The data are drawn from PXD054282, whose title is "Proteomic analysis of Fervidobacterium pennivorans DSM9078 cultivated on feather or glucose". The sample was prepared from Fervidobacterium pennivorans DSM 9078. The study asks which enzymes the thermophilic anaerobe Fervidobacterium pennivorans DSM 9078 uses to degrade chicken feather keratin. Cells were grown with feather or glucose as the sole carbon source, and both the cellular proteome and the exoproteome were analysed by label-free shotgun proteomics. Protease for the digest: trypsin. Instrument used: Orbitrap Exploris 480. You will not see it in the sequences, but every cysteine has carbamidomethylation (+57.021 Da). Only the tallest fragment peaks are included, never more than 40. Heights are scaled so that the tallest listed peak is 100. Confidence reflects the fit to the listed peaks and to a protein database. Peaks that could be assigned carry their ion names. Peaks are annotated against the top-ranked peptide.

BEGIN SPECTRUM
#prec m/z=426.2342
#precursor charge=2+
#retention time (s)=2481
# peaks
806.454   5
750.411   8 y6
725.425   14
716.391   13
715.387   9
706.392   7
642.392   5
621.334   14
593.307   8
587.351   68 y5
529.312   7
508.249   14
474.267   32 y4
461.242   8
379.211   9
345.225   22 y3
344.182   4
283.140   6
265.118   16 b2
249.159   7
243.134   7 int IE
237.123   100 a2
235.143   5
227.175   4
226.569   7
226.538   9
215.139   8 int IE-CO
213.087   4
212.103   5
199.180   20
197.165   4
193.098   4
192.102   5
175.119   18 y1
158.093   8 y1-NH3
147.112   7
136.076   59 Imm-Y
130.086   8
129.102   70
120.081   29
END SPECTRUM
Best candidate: TYIEGLR (near certain)
Mods: none; Molecular formula: C38H62N10O12; Calculated mass: 850.4549 Da; Intensity explained: 53%; Source protein: Uncharacterized protein (Ferpe_1343, H9UD27); Location: 372-378; Organism: Fervidobacterium pennivorans; Observed mass: 850.454 Da; Residues whose order the peaks leave open: G5-L6
Further peaks fit a co-eluting peptide: KLLDGKLEGFR, charge 3, m/z 425.92; its peaks: y3 379.211, y4 508.249, y5 621.334, y7 806.454